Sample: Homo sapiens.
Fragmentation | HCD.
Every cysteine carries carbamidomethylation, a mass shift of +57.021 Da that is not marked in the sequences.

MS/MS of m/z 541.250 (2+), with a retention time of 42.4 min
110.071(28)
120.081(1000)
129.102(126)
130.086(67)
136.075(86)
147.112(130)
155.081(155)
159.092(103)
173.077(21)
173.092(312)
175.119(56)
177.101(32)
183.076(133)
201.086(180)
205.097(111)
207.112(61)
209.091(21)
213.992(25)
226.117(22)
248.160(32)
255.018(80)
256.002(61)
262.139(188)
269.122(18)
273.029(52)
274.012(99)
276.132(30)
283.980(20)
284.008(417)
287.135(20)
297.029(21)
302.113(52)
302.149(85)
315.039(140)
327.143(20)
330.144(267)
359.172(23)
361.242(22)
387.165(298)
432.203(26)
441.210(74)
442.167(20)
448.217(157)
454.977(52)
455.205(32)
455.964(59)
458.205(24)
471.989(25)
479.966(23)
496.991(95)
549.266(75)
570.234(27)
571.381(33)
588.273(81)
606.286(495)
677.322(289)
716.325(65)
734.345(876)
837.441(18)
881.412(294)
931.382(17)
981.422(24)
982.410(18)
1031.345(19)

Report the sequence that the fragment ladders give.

Precursor m/z = 541.250, charge = 2+, neutral mass = 1080.485 Da.

y ladder as read from the C-terminus, with water plus a proton (19.018) as the base:
y1 147.112: +128.094 = K
y2 262.139: +115.027 = D
y3 448.217: +186.078 = W
y4 549.266: +101.049 = T
y5 606.286: +57.020 = G
y6 677.322: +71.036 = A
y7 734.345: +57.023 = G
y8 881.412: +147.067 = F
Delta mass, final y ion to intact peptide (MH+): 200.08 = possibly A + E (order not shown)

The steps fix [200.08 Da]FGAGTWDK, where a mass stands for residues that they leave open.

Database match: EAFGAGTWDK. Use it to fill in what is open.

Gap 200.08 -> EA (200.080)
Its calculated mass is 1080.488 Da, and the precursor gives 1080.485.

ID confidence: confident
Identified fragments: F immonium (120.081) | y1-H2O (129.102) | y1-NH3 (130.086) | y1 (147.112) | W immonium (159.092) | a2 (173.092) | FG-CO internal (177.101) | b2-H2O (183.076) | b2 (201.086) | FG internal (205.097) | y2 (262.139) | AFG internal (276.132) | GAGT internal (287.135) | WD internal (302.113) | b3-H2O (330.144) | b4-H2O (387.165) | y8-H2O^2 (432.203) | y8^2 (441.210) | y3 (448.217) | b5-H2O (458.205) | y4 (549.266) | y5-H2O (588.273) | y5 (606.286) | y6 (677.322) | y7 (734.345) | y8 (881.412)